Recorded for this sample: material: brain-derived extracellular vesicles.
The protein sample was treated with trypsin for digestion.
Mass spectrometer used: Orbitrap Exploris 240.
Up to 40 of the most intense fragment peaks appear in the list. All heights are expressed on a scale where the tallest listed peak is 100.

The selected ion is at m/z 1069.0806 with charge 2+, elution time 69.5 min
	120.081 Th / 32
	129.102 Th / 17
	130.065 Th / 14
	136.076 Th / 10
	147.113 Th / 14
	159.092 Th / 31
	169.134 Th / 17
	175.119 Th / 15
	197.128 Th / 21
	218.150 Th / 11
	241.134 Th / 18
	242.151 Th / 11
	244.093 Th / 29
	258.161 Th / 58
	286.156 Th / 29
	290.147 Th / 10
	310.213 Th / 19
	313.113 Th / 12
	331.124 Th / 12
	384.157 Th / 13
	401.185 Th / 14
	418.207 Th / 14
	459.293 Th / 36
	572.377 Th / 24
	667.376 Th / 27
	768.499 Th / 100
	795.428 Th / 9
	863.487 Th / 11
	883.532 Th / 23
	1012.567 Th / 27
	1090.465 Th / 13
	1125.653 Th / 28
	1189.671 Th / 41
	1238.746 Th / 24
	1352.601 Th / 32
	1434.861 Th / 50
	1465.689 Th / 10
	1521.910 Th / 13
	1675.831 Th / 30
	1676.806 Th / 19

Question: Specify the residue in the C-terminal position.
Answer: K = lysine.

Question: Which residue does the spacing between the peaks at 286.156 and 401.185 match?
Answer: A difference of 115.029 is observed; it matches aspartate (D), residue mass 115.027.

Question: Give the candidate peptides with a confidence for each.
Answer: WVDQSSPVLLEDPVIGALAK
Match confidence: 0.99

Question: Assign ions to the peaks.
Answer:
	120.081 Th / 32 ?
	129.102 Th / 17 y1-H2O
	130.065 Th / 14 ?
	136.076 Th / 10 ?
	147.113 Th / 14 y1
	159.092 Th / 31 imm(W)
	169.134 Th / 17 int(PV-CO)
	175.119 Th / 15 ?
	197.128 Th / 21 int(PV)
	218.150 Th / 11 y2
	241.134 Th / 18 ?
	242.151 Th / 11 int(IGA)
	244.093 Th / 29 int(DQ)
	258.161 Th / 58 a2
	286.156 Th / 29 b2
	290.147 Th / 10 ?
	310.213 Th / 19 int(PVL)
	313.113 Th / 12 int(DQS-H2O)
	331.124 Th / 12 int(DQS)
	384.157 Th / 13 ?
	401.185 Th / 14 b3
	418.207 Th / 14 ?
	459.293 Th / 36 y5
	572.377 Th / 24 y6
	667.376 Th / 27 ?
	768.499 Th / 100 y8
	795.428 Th / 9 ?
	863.487 Th / 11 ?
	883.532 Th / 23 y9
	1012.567 Th / 27 y10
	1090.465 Th / 13 ?
	1125.653 Th / 28 y11
	1189.671 Th / 41 ?
	1238.746 Th / 24 y12
	1352.601 Th / 32 ?
	1434.861 Th / 50 y14
	1465.689 Th / 10 ?
	1521.910 Th / 13 ?
	1675.831 Th / 30 ?
	1676.806 Th / 19 ?
Likely co-fragmented peptide: QMGFPLIYVEAEQVEDDR, 2+, precursor 1070.01. Ions: 175.12 = y1, 290.15 = y2, 1090.47 = y9, 1352.60 = y11, 1465.69 = y12, 1675.83 = y14